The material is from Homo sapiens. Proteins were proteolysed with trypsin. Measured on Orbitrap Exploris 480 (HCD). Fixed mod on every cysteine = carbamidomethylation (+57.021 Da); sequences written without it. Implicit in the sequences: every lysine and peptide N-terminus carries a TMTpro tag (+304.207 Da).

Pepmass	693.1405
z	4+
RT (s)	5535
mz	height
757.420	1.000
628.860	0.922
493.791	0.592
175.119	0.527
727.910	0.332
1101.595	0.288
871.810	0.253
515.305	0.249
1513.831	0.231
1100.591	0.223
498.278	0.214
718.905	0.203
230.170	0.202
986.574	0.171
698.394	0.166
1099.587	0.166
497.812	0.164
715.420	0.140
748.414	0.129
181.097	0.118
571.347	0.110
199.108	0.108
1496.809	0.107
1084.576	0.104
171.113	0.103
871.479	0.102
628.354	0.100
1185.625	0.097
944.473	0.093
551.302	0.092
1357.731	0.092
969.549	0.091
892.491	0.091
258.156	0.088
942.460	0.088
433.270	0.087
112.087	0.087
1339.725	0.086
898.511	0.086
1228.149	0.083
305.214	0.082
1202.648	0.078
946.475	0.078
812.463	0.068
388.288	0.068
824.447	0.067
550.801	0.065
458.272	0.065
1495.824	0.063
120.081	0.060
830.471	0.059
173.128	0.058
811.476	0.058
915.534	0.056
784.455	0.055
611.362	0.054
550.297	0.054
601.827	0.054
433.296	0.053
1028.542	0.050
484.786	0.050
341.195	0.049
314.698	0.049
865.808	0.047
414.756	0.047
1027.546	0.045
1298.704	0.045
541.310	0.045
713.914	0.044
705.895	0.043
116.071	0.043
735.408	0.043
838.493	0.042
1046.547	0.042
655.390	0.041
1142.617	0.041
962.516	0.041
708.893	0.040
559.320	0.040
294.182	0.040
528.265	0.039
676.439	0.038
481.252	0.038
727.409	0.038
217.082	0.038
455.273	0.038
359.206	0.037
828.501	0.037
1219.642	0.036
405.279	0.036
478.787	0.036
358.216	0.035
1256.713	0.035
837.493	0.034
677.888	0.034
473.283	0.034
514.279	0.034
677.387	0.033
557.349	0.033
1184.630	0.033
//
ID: QKEFDPTITDASLSLPSRR
Posterior probability: 0.99
Modifications: only the fixed ones; Formula: C109[13C]14H203N29[15N]4O38; Error: +0.4 ppm; Bonds covered: 16 of 18; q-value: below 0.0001; Source protein: Caldesmon (CALD1, Q05682); Location: 118-136; Taxon: Homo sapiens; Observed mass: 2768.533 Da; Residues the ladder does not order: P16-R18
Fragment matches: 175.119: y1, 515.305: y4, 258.156: y4(2+), 314.698: y5(2+), 715.420: y6, 358.216: y6(2+), 828.501: y7, 414.756: y7(2+), 915.534: y8, 458.272: y8(2+), 986.574: y9, 493.791: y9(2+), 1101.595: y10, 551.302: y10(2+), 1202.648: y11, 601.827: y11(2+), 708.893: y13(2+), 1513.831: y14, 757.420: y14(2+), 433.270: b1, 433.296: b2(2+), 497.812: b3(2+), 571.347: b4(2+), 1256.713: b5, 628.860: b5(2+), 677.387: b6(2+), 727.910: b7(2+), 784.455: b8(2+), 892.491: b10(2+), 865.808: b18(3+), 498.278: y4-NH3, 611.362: y5-NH3, 698.394: y6-NH3, 811.476: y7-NH3, 898.511: y8-NH3, 969.549: y9-NH3, 484.786: y9-H2O(2+), 1084.576: y10-NH3, 1184.630: y11-H2O, 1185.625: y11-NH3, 1298.704: y12-NH3, 1495.824: y14-H2O, 1496.809: y14-NH3, 748.414: y14-H2O(2+), 944.473: y17-NH3(2+), 718.905: b7-H2O(2+), 962.516: b12-H2O(2+), 405.279: a1, 171.113: int(PT-CO), 181.097: int(PT-H2O), 199.108: int(PT), 217.082: int(TD), 341.195: int(PSR), 528.265: int(PTITD), 824.447: int(KEFD), 112.087: imm(R-NH3), 120.081: imm(F), 305.214: cleaved tag, 677.888: b6(2+) 13C